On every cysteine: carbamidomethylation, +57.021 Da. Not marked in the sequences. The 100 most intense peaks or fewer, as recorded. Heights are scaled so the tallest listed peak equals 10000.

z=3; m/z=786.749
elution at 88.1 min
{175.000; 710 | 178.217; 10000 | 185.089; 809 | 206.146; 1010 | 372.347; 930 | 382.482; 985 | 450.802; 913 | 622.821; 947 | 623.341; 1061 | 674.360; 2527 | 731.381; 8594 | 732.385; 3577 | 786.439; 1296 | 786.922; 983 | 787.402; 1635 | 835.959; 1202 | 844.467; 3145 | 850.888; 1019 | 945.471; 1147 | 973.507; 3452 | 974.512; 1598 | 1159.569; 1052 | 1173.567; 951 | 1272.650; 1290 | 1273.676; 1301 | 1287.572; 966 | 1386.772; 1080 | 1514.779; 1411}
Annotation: 674.360 is y6 | 731.381 is y7 | 844.467 is y8 | 973.507 is y9 | 945.471 is b7 | 1159.569 is b9 | 1272.650 is b10 | 1514.779 is b12 | 732.385 is y7 13C | 974.512 is y9 13C
Peptide call: LPTK(gg)DFEVDLLEIGGSQNLR [0.90]
Mods: a diglycine remnant of ubiquitin on K4
Elemental formula: C103H168N28O35
Share of listed intensity explained: 50%
Backbone bonds with an ion: 7 of 19
Taxon: Homo sapiens

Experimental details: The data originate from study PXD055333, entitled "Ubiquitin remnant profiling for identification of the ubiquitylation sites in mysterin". Sample: Homo sapiens. Conditions of this sample: strain: HEK293T; material: cells; extract: K-ε-GG ubiquitin remnant peptide enrichment. Protease: trypsin. Spectra were recorded on Orbitrap Fusion Lumos using HCD fragmentation.